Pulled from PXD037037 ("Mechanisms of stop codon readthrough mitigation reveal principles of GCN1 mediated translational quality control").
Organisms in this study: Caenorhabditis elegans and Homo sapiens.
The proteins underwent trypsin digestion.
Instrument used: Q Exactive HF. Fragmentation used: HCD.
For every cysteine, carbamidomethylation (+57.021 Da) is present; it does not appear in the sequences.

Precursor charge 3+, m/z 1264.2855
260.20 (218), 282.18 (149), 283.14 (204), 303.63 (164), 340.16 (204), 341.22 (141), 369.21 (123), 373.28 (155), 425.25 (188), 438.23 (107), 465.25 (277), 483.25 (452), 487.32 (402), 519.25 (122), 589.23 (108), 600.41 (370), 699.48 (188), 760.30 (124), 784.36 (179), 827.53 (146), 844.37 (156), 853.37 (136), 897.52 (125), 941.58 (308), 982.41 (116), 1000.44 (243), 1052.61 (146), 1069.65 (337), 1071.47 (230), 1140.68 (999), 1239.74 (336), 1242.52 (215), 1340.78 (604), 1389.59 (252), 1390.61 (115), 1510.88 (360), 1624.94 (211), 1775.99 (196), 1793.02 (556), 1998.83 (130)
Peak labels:
260.20,y2 +IK
373.28,y3 +L
487.32,y4 +N
600.41,y5 +L
699.48,y6 +V
827.53,y7 +Q
941.58,y8 +N
1140.68,y10 +AQ
1239.74,y11 +V
1340.78,y12 +T
1510.88,y14 +GL
1624.94,y15 +N
1793.02,y17 +PA
282.18,b3 +API
369.21,b4 +S
483.25,b5 +N
784.36,b8 +PGM[+15.9949]
1000.44,b10 +SE
1071.47,b11 +A
1998.83,b20
1052.61,y9-NH3
1775.99,y17-NH3
465.25,b5-H2O
341.22,a4
283.14,internal PAN
340.16,internal PANG
589.23,internal PGM[+15.9949]SEA
Match: APISNPGM[+15.9949]SEAGNFGGNSFM[+15.9949]PANGLTVAQNQVLNLIK, confident, 99%
Elemental formula: C163H260N46O54S2 | Explained intensity: 78% | Bond coverage: 19 of 36